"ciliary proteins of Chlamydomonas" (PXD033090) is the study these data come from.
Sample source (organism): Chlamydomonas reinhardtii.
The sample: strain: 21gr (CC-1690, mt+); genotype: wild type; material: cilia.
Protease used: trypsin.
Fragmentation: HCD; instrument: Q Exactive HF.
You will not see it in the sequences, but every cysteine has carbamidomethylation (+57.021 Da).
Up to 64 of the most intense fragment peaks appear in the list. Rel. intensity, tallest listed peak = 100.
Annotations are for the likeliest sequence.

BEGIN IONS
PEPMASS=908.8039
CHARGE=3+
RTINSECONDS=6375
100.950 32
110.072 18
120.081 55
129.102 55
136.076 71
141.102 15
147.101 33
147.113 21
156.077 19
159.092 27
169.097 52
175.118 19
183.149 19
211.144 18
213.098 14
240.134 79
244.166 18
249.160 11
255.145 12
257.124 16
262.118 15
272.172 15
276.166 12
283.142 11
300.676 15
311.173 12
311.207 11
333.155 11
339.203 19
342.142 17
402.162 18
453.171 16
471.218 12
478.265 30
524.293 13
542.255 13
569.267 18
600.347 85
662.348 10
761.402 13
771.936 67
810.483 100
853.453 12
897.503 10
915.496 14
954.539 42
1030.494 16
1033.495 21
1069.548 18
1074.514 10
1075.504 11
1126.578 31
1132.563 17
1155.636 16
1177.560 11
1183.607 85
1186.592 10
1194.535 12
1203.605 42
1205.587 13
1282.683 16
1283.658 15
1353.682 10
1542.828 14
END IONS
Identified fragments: y1 +R (175.118), y2 +T (276.166), y6 (600.347), y6++ (300.676), y8 +PL (810.483), y9 +S (897.503), y10 +G (954.539), y11 +D (1069.548), y12 +G (1126.578), y13 +G (1183.607), y14 +V (1282.683), y17++ +PAA (761.402), b6 (662.348), b11 (1033.495), b12 +V (1132.563), b13 +A (1203.605), b15-H2O (1353.682), APA internal (240.134), GGAA internal (257.124), APAA internal (311.173), AVAP internal (339.203), imm. Y (136.076)
ID: YKAEVAN(deam)GGAAVAPAAVGGDGSPLPGAVTR
Certainty: medium